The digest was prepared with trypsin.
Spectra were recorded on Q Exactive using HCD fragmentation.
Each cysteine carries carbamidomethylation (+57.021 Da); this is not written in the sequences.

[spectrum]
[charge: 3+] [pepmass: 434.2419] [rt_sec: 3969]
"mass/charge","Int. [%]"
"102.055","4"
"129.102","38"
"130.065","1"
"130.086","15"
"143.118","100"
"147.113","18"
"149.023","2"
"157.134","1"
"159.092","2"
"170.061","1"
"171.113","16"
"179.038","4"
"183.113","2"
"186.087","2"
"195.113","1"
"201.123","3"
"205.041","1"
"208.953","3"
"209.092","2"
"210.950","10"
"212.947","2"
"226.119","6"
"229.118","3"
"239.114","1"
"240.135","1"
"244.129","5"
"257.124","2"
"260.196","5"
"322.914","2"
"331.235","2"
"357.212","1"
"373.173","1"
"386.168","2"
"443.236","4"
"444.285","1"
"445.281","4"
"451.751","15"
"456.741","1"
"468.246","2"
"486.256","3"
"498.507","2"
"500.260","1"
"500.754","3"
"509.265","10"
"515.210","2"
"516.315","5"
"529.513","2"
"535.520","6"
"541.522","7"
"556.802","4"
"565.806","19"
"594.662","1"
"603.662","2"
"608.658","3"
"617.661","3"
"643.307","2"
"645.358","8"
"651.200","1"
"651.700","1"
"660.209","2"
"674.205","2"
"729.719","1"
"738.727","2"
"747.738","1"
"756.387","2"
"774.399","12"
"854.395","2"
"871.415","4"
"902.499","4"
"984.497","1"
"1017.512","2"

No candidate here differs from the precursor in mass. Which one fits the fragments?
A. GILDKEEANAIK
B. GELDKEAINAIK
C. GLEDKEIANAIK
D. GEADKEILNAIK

GILDKEEANAIK, choice A. Matched b and y ions per candidate: 13 for A, 4 for B, 7 for C and 4 for D.

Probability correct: 99%
Fragment assignments: {"102.055": "imm. E", "129.102": "y1-H2O", "130.086": "y1-NH3", "143.118": "a2", "147.113": "y1", "171.113": "b2", "186.087": "int(AN)", "201.123": "int(LD-CO)", "229.118": "int(LD)", "244.129": "int(DK)", "257.124": "int(ANA)", "260.196": "y2", "331.235": "y3", "357.212": "int(LDK)", "373.173": "int(DKE)", "386.168": "int(EANA)", "443.236": "y8-NH3^2", "445.281": "y4", "451.751": "y8^2", "486.256": "int(LDKE)", "500.260": "y9-H2O^2", "500.754": "y9-NH3^2", "509.265": "y9^2", "516.315": "y5", "556.802": "y10-H2O^2", "565.806": "y10^2", "645.358": "y6", "756.387": "y7-H2O", "774.399": "y7", "902.499": "y8", "1017.512": "y9"}